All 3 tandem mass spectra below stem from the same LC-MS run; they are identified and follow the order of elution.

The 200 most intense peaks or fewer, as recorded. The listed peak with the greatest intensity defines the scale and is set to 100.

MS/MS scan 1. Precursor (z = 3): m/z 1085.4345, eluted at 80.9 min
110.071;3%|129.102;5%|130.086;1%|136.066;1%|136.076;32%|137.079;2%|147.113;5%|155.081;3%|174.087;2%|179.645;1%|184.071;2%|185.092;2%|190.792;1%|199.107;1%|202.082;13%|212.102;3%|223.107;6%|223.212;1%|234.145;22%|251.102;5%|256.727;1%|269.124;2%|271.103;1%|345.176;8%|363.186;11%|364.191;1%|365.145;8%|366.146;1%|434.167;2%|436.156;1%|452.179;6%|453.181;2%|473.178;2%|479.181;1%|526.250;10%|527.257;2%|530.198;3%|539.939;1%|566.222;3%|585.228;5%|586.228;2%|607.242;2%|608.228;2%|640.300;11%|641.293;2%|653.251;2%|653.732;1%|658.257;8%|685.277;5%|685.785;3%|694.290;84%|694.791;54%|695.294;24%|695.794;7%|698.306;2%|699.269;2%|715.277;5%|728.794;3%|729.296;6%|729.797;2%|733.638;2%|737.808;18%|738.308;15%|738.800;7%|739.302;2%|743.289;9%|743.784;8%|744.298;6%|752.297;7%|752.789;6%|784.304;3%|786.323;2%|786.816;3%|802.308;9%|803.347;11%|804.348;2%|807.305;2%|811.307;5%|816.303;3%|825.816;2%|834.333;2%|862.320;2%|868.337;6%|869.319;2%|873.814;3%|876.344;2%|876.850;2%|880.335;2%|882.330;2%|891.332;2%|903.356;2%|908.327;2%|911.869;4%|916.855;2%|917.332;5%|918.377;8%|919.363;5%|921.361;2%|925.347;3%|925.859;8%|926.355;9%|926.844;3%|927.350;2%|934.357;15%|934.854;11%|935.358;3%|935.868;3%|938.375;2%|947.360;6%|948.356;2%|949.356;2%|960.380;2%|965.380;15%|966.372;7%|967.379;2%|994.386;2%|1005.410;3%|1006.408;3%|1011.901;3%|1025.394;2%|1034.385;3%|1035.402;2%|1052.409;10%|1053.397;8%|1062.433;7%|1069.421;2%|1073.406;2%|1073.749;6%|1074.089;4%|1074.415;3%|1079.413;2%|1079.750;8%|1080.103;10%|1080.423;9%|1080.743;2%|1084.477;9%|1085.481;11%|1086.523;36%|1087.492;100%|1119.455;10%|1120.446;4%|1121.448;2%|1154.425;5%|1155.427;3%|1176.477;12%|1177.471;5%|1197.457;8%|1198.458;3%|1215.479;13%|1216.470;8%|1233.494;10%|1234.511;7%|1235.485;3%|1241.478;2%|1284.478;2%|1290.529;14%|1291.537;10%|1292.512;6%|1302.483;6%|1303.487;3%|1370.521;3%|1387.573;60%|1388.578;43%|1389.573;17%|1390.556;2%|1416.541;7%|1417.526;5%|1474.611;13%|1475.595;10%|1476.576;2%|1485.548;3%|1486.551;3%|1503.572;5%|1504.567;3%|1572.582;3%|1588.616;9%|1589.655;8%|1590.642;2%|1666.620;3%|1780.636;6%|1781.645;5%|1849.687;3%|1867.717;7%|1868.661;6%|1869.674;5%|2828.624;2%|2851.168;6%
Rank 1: GYN[Deamidated]HGQGSYSYSNSYNSPGGGGGSDYNYESK
ID confidence: 99%
Modifications: deamidation on N3 | Residues the ladder does not order: G1-H4
Peak identities: 110.071 [imm(H)] | 129.102 [y1-H2O] | 130.086 [y1-NH3] | 136.076 [imm(Y)] | 137.079 [imm(Y) M+1] | 147.113 [y1] | 155.081 [int. PG] | 174.087 [int. SN-CO] | 184.071 [int. SN-H2O] | 185.092 [int. SP] | 202.082 [int. SN] | 212.102 [int. PGG] | 223.107 [int. SY-CO] | 234.145 [y2] | 251.102 [int. SY] | 269.124 [int. PGGG] | 345.176 [y3-H2O] | 363.186 [y3] | 364.191 [y3 M+1] | 365.145 [int. YSN] | 366.146 [int. YSN M+1] | 452.179 [int. SYSN] | 453.181 [int. SYSN M+1] | 473.178 [b4] | 526.250 [y4] | 527.257 [y4 M+1] | 530.198 [b5] | 608.228 [b11++] | 640.300 [y5] | 658.257 [b6] | 685.277 [y14-H2O++] | 694.290 [y14++] | 694.791 [y14++ M+1] | 695.294 [y14++ M+2] | 695.794 [y14++ M+3] | 715.277 [b7] | 728.794 [y15-H2O++] | 729.296 [y15-NH3++] | 729.797 [y15-NH3++ M+1] | 737.808 [y15++] | 738.308 [y15++ M+1] | 743.289 [b14-H2O++] | 743.784 [b14-H2O++ M+1] | 752.297 [b14++] | 784.304 [b8-H2O] | 786.323 [y6-NH3] | 802.308 [b8] | 803.347 [y6] | 804.348 [y6 M+1] | 876.344 [y17++] | 876.850 [y17++ M+1] | 882.330 [b16-NH3++] | 918.377 [y7] | 925.347 [b17-H2O++] | 925.859 [b17-NH3++] | 926.355 [b17-NH3++ M+1] | 934.357 [b17++] | 934.854 [b17++ M+1] | 935.358 [b17++ M+2] | 935.868 [b17++ M+3] | 947.360 [b9-H2O] | 948.356 [b9-H2O M+1] | 949.356 [b9-H2O M+2] | 965.380 [b9] | 1005.410 [y8] | 1006.408 [y8 M+1] | 1011.901 [y20-NH3++] | 1034.385 [b10-H2O] | 1052.409 [b10] | 1062.433 [y9] | 1079.413 [prec-H2O+++] | 1079.750 [prec-NH3+++] | 1119.455 [y10] | 1176.477 [y11] | 1177.471 [y11 M+1] | 1197.457 [b11-H2O] | 1198.458 [b11-H2O M+1] | 1215.479 [b11] | 1233.494 [y12] | 1284.478 [b12-H2O] | 1290.529 [y13] | 1291.537 [y13 M+1] | 1302.483 [b12] | 1303.487 [b12 M+1] | 1387.573 [y14] | 1388.578 [y14 M+1] | 1389.573 [y14 M+2] | 1416.541 [b13] | 1474.611 [y15] | 1485.548 [b14-H2O] | 1486.551 [b14-H2O M+1] | 1503.572 [b14] | 1504.567 [b14 M+1] | 1666.620 [b15] | 1849.687 [b17-H2O] | 1867.717 [b17]

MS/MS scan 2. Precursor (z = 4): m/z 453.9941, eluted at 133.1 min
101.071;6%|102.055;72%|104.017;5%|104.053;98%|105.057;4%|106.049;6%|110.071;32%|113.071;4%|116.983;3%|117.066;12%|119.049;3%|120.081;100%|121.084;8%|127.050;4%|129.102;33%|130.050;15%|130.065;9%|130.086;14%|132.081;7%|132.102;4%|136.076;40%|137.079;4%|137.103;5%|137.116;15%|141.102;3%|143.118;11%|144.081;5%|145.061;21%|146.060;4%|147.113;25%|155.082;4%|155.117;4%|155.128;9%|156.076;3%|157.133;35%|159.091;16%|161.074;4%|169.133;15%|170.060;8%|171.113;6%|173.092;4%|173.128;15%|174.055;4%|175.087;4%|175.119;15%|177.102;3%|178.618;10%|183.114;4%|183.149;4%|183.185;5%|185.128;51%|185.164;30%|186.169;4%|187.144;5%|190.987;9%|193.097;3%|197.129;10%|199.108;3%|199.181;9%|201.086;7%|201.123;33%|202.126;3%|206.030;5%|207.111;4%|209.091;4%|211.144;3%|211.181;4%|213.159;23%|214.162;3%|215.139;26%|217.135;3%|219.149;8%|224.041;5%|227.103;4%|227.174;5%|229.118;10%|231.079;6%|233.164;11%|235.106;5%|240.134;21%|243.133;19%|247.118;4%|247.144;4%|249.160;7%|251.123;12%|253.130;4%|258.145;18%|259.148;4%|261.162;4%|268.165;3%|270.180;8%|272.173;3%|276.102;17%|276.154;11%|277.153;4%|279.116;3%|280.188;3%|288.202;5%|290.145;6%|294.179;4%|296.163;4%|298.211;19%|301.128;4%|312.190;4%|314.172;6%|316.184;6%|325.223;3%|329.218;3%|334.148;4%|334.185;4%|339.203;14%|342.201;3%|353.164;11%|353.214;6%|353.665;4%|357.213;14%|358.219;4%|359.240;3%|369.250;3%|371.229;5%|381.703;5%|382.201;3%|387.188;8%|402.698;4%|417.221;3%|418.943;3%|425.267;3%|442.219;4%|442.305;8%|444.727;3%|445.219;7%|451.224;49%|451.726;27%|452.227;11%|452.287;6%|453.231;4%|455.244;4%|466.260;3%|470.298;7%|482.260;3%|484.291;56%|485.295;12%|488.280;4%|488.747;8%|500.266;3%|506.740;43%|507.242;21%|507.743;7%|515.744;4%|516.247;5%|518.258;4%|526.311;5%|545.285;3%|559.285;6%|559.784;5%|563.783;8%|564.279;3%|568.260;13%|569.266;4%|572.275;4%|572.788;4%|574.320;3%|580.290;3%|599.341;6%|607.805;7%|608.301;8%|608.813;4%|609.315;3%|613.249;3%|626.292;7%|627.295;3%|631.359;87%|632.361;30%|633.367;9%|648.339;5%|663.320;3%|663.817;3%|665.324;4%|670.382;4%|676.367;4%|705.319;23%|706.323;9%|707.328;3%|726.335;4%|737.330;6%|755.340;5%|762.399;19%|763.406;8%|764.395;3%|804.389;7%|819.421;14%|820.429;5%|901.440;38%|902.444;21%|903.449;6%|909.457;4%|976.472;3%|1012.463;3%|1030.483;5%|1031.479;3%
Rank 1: VLGSLEALEPVHYEEK
ID confidence: 99%
Modifications: none | Residues the ladder does not order: V1-L2, Y13-E14
Peak identities: 102.055 [imm(E)] | 110.071 [imm(H)] | 129.102 [y1-H2O] | 130.086 [y1-NH3] | 136.076 [imm(Y)] | 137.079 [imm(Y) M+1] | 147.113 [y1] | 185.164 [a2] | 186.169 [a2 M+1] | 213.159 [b2] | 214.162 [b2 M+1] | 258.145 [y2-H2O] | 259.148 [y2-H2O M+1] | 270.180 [b3] | 276.154 [y2] | 314.172 [int. LEA] | 329.218 [a4] | 334.185 [int. PVH] | 339.203 [b4-H2O] | 353.164 [y5++] | 353.665 [y5++ M+1] | 357.213 [b4] | 358.219 [b4 M+1] | 371.229 [int. LGSL] | 387.188 [y3-H2O] | 402.698 [y6++] | 442.219 [y7-H2O++] | 442.305 [a5] | 451.224 [y7++] | 451.726 [y7++ M+1] | 452.227 [y7++ M+2] | 452.287 [b5-H2O] | 470.298 [b5] | 506.740 [y8-H2O++] | 507.242 [y8-H2O++ M+1] | 507.743 [y8-H2O++ M+2] | 515.744 [y8++] | 516.247 [y8++ M+1] | 568.260 [y4] | 569.266 [y4 M+1] | 599.341 [b6] | 607.805 [y10++] | 608.301 [y10++ M+1] | 626.292 [int. PVHYE] | 627.295 [int. PVHYE M+1] | 663.320 [y11-H2O++] | 663.817 [y11-NH3++] | 670.382 [b7] | 705.319 [y5] | 706.323 [y5 M+1] | 707.328 [y5 M+2] | 755.340 [int. PVHYEE] | 804.389 [y6] | 901.440 [y7] | 902.444 [y7 M+1] | 903.449 [y7 M+2] | 1012.463 [y8-H2O] | 1030.483 [y8] | 1031.479 [y8 M+1]

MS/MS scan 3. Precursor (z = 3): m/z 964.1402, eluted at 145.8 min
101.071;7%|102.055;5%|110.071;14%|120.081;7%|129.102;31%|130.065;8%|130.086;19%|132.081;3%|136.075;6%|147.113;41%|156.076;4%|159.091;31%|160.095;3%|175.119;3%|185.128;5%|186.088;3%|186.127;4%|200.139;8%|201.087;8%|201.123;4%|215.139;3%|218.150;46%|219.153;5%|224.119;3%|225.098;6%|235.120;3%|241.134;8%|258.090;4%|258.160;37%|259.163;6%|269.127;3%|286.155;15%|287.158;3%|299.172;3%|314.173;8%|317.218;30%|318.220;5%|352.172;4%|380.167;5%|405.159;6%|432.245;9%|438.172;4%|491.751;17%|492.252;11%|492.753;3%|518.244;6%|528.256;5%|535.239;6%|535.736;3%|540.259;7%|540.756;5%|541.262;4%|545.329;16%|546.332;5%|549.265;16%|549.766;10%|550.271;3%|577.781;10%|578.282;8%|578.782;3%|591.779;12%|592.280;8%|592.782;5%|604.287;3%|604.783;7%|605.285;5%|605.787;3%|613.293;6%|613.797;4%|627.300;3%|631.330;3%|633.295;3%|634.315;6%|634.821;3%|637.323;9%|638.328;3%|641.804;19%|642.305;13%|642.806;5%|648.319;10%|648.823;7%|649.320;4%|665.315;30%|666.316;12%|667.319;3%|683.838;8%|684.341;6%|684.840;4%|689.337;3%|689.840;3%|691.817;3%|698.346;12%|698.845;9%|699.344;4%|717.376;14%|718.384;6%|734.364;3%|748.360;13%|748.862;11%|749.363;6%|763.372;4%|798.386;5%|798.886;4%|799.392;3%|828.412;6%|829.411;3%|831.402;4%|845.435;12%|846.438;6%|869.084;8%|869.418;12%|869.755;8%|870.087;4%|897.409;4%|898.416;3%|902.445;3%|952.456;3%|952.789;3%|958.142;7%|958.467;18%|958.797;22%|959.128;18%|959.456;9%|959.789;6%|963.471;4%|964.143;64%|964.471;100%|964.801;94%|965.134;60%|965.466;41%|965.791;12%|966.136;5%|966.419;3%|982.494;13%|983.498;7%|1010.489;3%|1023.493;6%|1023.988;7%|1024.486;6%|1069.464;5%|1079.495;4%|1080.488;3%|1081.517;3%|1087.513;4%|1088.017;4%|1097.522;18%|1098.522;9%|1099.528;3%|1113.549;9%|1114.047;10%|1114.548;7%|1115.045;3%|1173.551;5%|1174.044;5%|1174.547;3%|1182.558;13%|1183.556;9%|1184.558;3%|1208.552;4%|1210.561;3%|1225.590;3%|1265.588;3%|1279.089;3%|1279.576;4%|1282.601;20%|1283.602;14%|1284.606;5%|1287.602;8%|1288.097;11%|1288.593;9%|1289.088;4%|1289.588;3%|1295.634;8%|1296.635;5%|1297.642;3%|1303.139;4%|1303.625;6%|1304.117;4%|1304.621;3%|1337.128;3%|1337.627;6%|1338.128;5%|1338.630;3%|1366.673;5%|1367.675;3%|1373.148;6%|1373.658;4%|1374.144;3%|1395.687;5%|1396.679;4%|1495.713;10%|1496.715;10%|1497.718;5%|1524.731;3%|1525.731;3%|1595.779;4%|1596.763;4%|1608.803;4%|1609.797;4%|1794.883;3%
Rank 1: WVGGQHPC[Carbamidomethyl]FIIAEIGQN[Deamidated]HQGDLDVAK
ID confidence: 98%
Modifications: carbamidomethylation on C8 and deamidation on N17 | Residues the ladder does not order: W1-V2, G3-Q5, P7-F9, G20-D21
Peak identities: 101.071 [imm(Q)] | 102.055 [imm(E)] | 110.071 [imm(H)] | 120.081 [imm(F)] | 129.102 [y1-H2O] | 130.086 [y1-NH3] | 147.113 [y1] | 159.091 [imm(W)] | 160.095 [imm(W) M+1] | 185.128 [int. IA] | 186.088 [int. GQ] | 200.139 [y2-H2O] | 201.087 [int. AE] | 201.123 [y2-NH3] | 218.150 [y2] | 219.153 [y2 M+1] | 235.120 [int. HP] | 258.090 [int. PC[Carbamidomethyl]] | 258.160 [a2] | 259.163 [a2 M+1] | 286.155 [b2] | 287.158 [b2 M+1] | 299.172 [int. IGQ] | 314.173 [int. IAE] | 317.218 [y3] | 318.220 [y3 M+1] | 380.167 [int. GGQH] | 405.159 [int. PC[Carbamidomethyl]F] | 432.245 [y4] | 438.172 [int. GQN[Deamidated]H] | 491.751 [y9++] | 492.252 [y9++ M+1] | 492.753 [y9++ M+2] | 518.244 [int. PC[Carbamidomethyl]FI] | 528.256 [b5] | 535.239 [b9++] | 535.736 [b9++ M+1] | 540.259 [y10-H2O++] | 540.756 [y10-H2O++ M+1] | 541.262 [y10-H2O++ M+2] | 545.329 [y5] | 546.332 [y5 M+1] | 549.265 [y10++] | 549.766 [y10++ M+1] | 550.271 [y10++ M+2] | 591.779 [b10++] | 592.280 [b10++ M+1] | 592.782 [b10++ M+2] | 604.287 [y11-H2O++] | 604.783 [y11-NH3++] | 605.285 [y11-NH3++ M+1] | 605.787 [y11-NH3++ M+2] | 613.293 [y11++] | 613.797 [y11++ M+1] | 631.330 [int. PC[Carbamidomethyl]FII] | 633.295 [y12-NH3++] | 637.323 [a6] | 638.328 [a6 M+1] | 641.804 [y12++] | 642.305 [y12++ M+1] | 642.806 [y12++ M+2] | 648.319 [b11++] | 648.823 [b11++ M+1] | 649.320 [b11++ M+2] | 665.315 [b6] | 666.316 [b6 M+1] | 667.319 [b6 M+2] | 683.838 [b12++] | 684.341 [b12++ M+1] | 684.840 [b12++ M+2] | 689.337 [y13-H2O++] | 689.840 [y13-H2O++ M+1] | 698.346 [y13++] | 698.845 [y13++ M+1] | 699.344 [y13++ M+2] | 717.376 [y7] | 718.384 [y7 M+1] | 748.360 [b13++] | 748.862 [b13++ M+1] | 749.363 [b13++ M+2] | 798.386 [y15++] | 798.886 [y15++ M+1] | 799.392 [y15++ M+2] | 828.412 [y8-NH3] | 829.411 [y8-NH3 M+1] | 845.435 [y8] | 846.438 [y8 M+1] | 869.084 [y24+++] | 869.418 [y24+++ M+1] | 869.755 [y24+++ M+2] | 870.087 [y24+++ M+3] | 958.467 [prec-NH3+++] | 958.797 [prec-NH3+++ M+1] | 959.128 [prec-NH3+++ M+2] | 959.456 [prec-NH3+++ M+3] | 982.494 [y9] | 983.498 [y9 M+1] | 1023.493 [b18++] | 1023.988 [b18++ M+1] | 1024.486 [b18++ M+2] | 1069.464 [b9] | 1087.513 [b19++] | 1088.017 [b19++ M+1] | 1097.522 [y10] | 1098.522 [y10 M+1] | 1099.528 [y10 M+2] | 1113.549 [y20++] | 1114.047 [y20++ M+1] | 1114.548 [y20++ M+2] | 1115.045 [y20++ M+3] | 1182.558 [b10] | 1183.556 [b10 M+1] | 1184.558 [b10 M+2] | 1208.552 [y11-NH3] | 1225.590 [y11] | 1279.089 [b23-NH3++] | 1282.601 [y12] | 1283.602 [y12 M+1] | 1284.606 [y12 M+2] | 1287.602 [b23++] | 1288.097 [b23++ M+1] | 1288.593 [b23++ M+2] | 1289.088 [b23++ M+3] | 1295.634 [b11] | 1296.635 [b11 M+1] | 1297.642 [b11 M+2] | 1337.128 [b24++] | 1337.627 [b24++ M+1] | 1338.128 [b24++ M+2] | 1338.630 [b24++ M+3] | 1366.673 [b12] | 1367.675 [b12 M+1] | 1395.687 [y13] | 1396.679 [y13 M+1] | 1495.713 [b13] | 1496.715 [b13 M+1] | 1497.718 [b13 M+2] | 1524.731 [y14] | 1525.731 [y14 M+1] | 1595.779 [y15] | 1608.803 [b14] | 1609.797 [b14 M+1]

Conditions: Species sampled: Homo sapiens. The sample: material: prostate tissue (FFPE radical prostatectomy); extract: whole cell protein extract, SAX fractionated; method: Super-SILAC spike-in reference, Q Exactive. Cleaved with trypsin. Dissociation method: HCD.